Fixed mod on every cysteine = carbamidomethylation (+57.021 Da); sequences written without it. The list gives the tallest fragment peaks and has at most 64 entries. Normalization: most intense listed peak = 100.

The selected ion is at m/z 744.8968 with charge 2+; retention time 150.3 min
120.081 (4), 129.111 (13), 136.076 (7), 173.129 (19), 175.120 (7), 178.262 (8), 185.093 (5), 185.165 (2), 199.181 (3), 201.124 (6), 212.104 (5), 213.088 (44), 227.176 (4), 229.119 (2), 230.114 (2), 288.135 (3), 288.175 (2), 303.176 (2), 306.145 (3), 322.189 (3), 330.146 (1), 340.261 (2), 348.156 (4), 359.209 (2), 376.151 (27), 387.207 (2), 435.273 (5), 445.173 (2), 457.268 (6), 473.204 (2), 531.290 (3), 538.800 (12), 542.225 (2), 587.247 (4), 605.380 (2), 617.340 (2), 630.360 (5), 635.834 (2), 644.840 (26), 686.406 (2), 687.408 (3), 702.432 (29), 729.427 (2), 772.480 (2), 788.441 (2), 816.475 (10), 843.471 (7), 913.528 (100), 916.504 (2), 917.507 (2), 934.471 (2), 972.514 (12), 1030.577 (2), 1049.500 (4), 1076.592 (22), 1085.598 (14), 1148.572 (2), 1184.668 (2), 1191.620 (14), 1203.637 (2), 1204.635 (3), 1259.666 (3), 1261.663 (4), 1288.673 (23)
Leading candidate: SIPDYPNPGIIFR - firm, 99%
Share of listed intensity explained: 75% | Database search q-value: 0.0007 | Protein: Adenine phosphoribosyltransferase 1 (apt1, Q2K5T4) | Residues: 14-26 | Taxon: Rhizobium etli | Residues whose order the peaks leave open: S1-I2, G9-I10
Interpreted peaks: 913.528 -> y8+, 213.088 -> int PD, 702.432 -> y6+, 376.151 -> int PDY, 644.840 -> y11++, 1288.673 -> y11+, 1076.592 -> y9+, 173.129 -> a2+, 1191.620 -> y10+, 538.800 -> y9++, 816.475 -> y7+, 175.120 -> y1+, 136.076 -> immonium Y, 457.268 -> y8++, 201.124 -> b2+, 185.093 -> int PD-CO, 212.104 -> int PN, 435.273 -> y3+, 587.247 -> int PDYPN, 227.176 -> int II, 120.081 -> immonium F, 199.181 -> int II-CO, 322.189 -> y2+, 635.834 -> y11-H2O++, 605.380 -> y5+, 473.204 -> int PDYP

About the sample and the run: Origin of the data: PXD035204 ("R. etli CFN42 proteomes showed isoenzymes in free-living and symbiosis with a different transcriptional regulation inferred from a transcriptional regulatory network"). Source organism: Rhizobium etli CFN 42. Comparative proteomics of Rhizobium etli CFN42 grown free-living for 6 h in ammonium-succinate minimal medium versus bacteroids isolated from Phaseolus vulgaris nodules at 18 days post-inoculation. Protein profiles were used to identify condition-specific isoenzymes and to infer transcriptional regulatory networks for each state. Experimental condition: strain: CFN42; material: free-living cells; setting: free-living culture; time: 6 h growth; medium: minimal medium with ammonium chloride and succinate. The sample was digested using trypsin. How were the spectra acquired? On LTQ, using HCD.